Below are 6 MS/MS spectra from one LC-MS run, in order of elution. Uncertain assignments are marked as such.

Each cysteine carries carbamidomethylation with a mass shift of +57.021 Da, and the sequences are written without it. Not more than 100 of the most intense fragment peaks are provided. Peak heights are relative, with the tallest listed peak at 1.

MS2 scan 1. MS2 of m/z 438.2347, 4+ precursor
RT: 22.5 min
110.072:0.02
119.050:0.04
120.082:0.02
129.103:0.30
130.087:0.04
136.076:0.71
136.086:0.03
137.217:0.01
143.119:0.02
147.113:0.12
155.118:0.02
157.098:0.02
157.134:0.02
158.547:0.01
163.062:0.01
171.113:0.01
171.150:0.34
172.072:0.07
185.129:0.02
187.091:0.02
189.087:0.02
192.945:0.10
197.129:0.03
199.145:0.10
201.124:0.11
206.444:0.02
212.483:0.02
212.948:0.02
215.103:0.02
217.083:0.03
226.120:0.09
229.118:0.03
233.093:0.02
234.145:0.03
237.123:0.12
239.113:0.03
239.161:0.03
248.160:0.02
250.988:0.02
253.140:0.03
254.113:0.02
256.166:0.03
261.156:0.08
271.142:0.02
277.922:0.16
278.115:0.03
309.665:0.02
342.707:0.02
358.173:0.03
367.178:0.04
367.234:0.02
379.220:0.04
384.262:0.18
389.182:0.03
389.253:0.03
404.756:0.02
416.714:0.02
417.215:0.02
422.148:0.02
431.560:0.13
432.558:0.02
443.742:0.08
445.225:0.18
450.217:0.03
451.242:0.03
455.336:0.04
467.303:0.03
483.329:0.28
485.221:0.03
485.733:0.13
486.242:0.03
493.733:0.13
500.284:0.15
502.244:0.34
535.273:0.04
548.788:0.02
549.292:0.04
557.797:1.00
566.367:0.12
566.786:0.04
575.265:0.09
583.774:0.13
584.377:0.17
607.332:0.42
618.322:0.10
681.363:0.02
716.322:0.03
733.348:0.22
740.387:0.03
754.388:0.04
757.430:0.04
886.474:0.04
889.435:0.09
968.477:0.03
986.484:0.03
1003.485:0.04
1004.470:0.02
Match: KLAAVTYNGVDNN[Deamidated]KNK (confidence 70%); alternatively KLAAVTYNGVDN[Deamidated]NKNK (confidence 25%)
The doubt is over which residue is modified.
Fragment annotation, taking the likeliest candidate:
  147.113 y1
  261.156 y2
  389.253 y3
  618.322 y5
  309.665 y5^2
  733.348 y6
  367.178 y6^2
  416.714 y7^2
  889.435 y8
  445.225 y8^2
  1003.485 y9
  502.244 y9^2
  583.774 y10^2
  384.262 b4
  483.329 b5
  584.377 b6
  535.273 b15^3
  129.103 y1-18
  130.087 y1-17
  716.322 y6-17
  358.173 y6-18^2
  493.733 y9-17^2
  575.265 y10-17^2
  367.234 b4-17
  566.367 b6-18
  451.242 b9-17^2
  500.284 b10-18^2
  557.797 b11-18^2
  455.336 a5
  143.119 internal AV-28
  157.098 internal GV
  157.134 internal LA-28
  171.113 internal AV
  172.072 internal NG
  185.129 internal LA
  201.124 internal VT
  215.103 internal VD
  256.166 internal LAA
  271.142 internal NGV
  278.115 internal YN
  136.076 imm. Y

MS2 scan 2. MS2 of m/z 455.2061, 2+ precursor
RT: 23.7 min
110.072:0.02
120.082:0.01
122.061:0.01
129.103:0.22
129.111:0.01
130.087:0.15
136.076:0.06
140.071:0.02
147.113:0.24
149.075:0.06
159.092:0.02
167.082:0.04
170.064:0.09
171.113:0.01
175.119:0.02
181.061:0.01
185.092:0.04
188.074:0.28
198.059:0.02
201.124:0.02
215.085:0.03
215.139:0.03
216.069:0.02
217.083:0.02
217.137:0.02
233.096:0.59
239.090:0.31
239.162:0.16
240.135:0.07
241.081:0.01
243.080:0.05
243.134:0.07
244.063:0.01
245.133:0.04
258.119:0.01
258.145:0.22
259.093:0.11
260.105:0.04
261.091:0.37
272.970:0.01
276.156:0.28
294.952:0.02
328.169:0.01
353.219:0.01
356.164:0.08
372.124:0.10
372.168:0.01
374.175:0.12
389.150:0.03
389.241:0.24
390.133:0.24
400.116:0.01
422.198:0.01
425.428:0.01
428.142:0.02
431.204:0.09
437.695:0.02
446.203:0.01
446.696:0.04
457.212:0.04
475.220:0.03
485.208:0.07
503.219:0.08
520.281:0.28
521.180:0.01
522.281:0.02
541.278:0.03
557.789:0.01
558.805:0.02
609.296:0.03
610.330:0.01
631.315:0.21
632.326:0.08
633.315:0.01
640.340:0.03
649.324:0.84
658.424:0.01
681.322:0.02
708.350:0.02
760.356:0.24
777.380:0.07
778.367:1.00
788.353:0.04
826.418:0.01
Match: MQ[Deamidated]EMLEK (confidence 99%)
Chemical formula: C37H64N8O14S2; Monoisotopic mass: 908.3983 Da
Fragment annotation:
  147.113 y1
  276.156 y2
  389.241 y3
  520.281 y4
  649.324 y5
  778.367 y6
  261.091 b2
  390.133 b3
  521.180 b4
  129.103 y1-18
  130.087 y1-17
  258.145 y2-18
  631.315 y5-18
  760.356 y6-18
  243.080 b2-18
  244.063 b2-17
  372.124 b3-18
  233.096 a2
  446.203 p-18^2
  446.696 p-17^2
  215.139 internal LE-28
  217.137 internal ML-28
  241.081 internal Q[Deamidated]E-18
  243.134 internal LE
  245.133 internal ML
  259.093 internal Q[Deamidated]E
  356.164 internal EML-18
  374.175 internal EML
  503.219 internal Q[Deamidated]EML

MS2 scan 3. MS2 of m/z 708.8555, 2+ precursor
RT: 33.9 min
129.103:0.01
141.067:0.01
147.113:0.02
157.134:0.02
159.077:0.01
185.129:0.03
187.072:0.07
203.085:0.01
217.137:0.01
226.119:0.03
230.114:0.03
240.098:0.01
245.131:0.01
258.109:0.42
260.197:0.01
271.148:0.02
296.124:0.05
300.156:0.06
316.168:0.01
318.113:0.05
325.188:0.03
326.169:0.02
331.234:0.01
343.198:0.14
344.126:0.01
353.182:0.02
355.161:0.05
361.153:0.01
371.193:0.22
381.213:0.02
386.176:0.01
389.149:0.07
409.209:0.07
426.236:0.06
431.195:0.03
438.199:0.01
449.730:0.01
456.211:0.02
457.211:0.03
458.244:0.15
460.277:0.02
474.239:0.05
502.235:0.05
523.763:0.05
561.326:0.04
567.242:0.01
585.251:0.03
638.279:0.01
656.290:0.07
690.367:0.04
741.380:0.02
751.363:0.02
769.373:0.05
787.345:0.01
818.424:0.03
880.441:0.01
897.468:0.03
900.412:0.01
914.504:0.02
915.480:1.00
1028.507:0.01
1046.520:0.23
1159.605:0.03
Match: ADALMPQETQ[Deamidated]ALK (confidence 99%)
Chemical formula: C60H101N15O22S; Monoisotopic mass: 1415.6966 Da
Fragment annotation:
  147.113 y1
  260.197 y2
  331.234 y3
  460.277 y4
  561.326 y5
  690.367 y6
  818.424 y7
  915.480 y8
  458.244 y8^2
  1046.520 y9
  523.763 y9^2
  1159.605 y10
  187.072 b2
  258.109 b3
  371.193 b4
  502.235 b5
  129.103 y1-18
  897.468 y8-18
  449.730 y8-17^2
  1028.507 y9-18
  240.098 b3-18
  353.182 b4-18
  159.077 a2
  230.114 a3
  343.198 a4
  474.239 a5
  157.134 internal AL-28
  185.129 internal AL
  217.137 internal LM-28
  226.119 internal PQ
  245.131 internal LM
  300.156 internal DAL
  316.168 internal ALM
  355.161 internal PQE
  431.195 internal DALM
  456.211 internal PQET
  585.251 internal PQETQ[Deamidated]
  656.290 internal PQETQ[Deamidated]A

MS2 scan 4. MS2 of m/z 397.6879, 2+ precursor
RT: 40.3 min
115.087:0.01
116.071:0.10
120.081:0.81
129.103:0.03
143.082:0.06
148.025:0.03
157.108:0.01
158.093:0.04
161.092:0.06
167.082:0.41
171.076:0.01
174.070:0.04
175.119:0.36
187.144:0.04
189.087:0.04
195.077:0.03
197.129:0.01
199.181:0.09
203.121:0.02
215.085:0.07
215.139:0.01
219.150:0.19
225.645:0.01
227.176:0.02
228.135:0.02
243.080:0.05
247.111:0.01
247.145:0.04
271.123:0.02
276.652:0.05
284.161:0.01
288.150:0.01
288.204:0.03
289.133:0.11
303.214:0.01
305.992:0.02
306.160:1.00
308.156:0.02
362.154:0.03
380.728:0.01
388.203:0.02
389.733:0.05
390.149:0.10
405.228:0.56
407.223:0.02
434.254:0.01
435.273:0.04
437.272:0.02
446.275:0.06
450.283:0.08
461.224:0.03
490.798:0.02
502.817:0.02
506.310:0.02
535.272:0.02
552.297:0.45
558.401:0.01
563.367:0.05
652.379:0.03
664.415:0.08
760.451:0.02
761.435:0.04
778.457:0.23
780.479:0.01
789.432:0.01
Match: [Gln->pyro-Glu]-QMFVMR (confidence 90%)
Chemical formula: C35H55N9O8S2; Monoisotopic mass: 793.3615 Da
Fragment annotation:
  175.119 y1
  306.160 y2
  405.228 y3
  552.297 y4
  276.652 y4^2
  243.080 b2
  390.149 b3
  157.108 y1-18
  158.093 y1-17
  288.150 y2-18
  289.133 y2-17
  388.203 y3-17
  535.272 y4-17
  215.085 a2
  362.154 a3
  219.150 internal FV-28
  247.145 internal FV
  120.081 imm. F

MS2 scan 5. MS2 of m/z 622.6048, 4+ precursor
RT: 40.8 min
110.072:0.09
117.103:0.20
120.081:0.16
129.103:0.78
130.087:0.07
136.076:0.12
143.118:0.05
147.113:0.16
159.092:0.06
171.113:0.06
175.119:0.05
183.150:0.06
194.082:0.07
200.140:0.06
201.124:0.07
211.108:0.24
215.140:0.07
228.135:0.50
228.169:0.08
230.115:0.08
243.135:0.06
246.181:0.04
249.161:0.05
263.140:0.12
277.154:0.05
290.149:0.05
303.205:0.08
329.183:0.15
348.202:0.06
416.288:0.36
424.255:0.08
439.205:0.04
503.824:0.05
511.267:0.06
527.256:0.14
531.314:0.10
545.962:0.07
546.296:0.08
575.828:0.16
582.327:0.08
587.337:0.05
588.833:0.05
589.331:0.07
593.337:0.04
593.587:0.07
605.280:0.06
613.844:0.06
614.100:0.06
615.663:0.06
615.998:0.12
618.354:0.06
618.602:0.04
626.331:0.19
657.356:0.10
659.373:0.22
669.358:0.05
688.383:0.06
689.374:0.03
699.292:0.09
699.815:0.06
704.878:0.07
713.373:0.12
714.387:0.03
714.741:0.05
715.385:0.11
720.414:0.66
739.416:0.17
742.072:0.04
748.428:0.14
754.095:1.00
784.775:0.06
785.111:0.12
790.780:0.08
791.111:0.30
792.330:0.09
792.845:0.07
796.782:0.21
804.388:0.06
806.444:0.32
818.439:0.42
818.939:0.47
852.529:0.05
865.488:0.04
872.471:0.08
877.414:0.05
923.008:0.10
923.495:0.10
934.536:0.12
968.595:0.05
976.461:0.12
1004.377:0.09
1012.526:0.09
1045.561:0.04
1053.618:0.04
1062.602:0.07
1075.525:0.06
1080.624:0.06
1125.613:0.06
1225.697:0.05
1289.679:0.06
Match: VQTPLLRATVASSTQKFQDLGVK (confidence 99%)
Chemical formula: C110H187N31O34; Monoisotopic mass: 2486.3857 Da
Fragment annotation:
  147.113 y1
  246.181 y2
  303.205 y3
  416.288 y4
  531.314 y5
  659.373 y6
  806.444 y7
  934.536 y8
  1062.602 y9
  582.327 y10^2
  669.358 y12^2
  704.878 y13^2
  720.414 y20^3
  754.095 y21^3
  796.782 y22^3
  228.135 b2
  329.183 b3
  129.103 y1-18
  130.087 y1-17
  1045.561 y9-17
  211.108 b2-17
  200.140 a2
  618.354 p-17^4
  120.081 imm. F
  618.602 p-17^4+i
Probable co-eluting peptide: VKPLHYISWLVGHEGK/3 at m/z 621.68, with b2 228.169, y5 527.256, y6 626.331, y7 739.416, y9 1012.526, y10 1125.613

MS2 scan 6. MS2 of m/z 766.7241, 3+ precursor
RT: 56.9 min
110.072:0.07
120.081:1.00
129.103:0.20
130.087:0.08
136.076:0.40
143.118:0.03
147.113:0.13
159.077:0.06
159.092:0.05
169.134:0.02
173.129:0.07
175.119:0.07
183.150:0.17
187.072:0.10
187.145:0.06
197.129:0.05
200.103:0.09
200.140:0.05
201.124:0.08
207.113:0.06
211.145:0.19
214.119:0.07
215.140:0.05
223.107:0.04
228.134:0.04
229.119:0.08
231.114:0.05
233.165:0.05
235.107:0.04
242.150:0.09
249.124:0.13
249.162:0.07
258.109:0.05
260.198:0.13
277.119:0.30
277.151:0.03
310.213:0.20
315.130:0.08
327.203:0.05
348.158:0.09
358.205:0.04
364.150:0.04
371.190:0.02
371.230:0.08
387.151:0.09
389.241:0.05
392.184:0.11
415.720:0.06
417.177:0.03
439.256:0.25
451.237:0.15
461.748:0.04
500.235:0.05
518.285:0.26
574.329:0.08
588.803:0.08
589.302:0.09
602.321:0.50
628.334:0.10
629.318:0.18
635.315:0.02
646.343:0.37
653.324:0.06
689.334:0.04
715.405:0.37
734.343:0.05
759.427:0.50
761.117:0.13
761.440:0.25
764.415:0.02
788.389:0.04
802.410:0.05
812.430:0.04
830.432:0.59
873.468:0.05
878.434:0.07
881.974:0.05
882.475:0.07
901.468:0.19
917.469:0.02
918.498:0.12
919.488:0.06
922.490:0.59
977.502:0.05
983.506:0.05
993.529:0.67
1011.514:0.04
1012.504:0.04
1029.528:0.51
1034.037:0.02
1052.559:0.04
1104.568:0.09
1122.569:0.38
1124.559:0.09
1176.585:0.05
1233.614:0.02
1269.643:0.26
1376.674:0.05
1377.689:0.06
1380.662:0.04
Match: PIVEYIDAQFEAYLQEELK (confidence 99%)
Chemical formula: C107H160N22O34; Monoisotopic mass: 2297.1467 Da
Fragment annotation:
  147.113 y1
  260.198 y2
  389.241 y3
  518.285 y4
  646.343 y5
  759.427 y6
  922.490 y7
  461.748 y7^2
  993.529 y8
  1122.569 y9
  1269.643 y10
  211.145 b2
  310.213 b3
  439.256 b4
  602.321 b5
  715.405 b6
  830.432 b7
  901.468 b8
  1029.528 b9
  1376.674 b12
  129.103 y1-18
  130.087 y1-17
  371.230 y3-18
  628.334 y5-18
  629.318 y5-17
  1104.568 y9-18
  1380.662 y11-17
  1011.514 b9-18
  1012.504 b9-17
  183.150 a2
  574.329 a5
  873.468 a8
  159.077 internal DA-28
  187.072 internal DA
  200.103 internal AQ
  201.124 internal VE-28
  207.113 internal AY-28
  229.119 internal VE
  235.107 internal AY
  242.150 internal LQ
  249.124 internal FE-28
  258.109 internal QE
  277.119 internal FE
  315.130 internal DAQ
  348.158 internal FEA
  364.150 internal EAY
  387.151 internal QEE
  392.184 internal VEY
  500.235 internal LQEE
  120.081 imm. F
  136.076 imm. Y
  1377.689 b12+i

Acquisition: The specimen is from Homo sapiens. Cleaved with trypsin. The fragmentation method was HCD.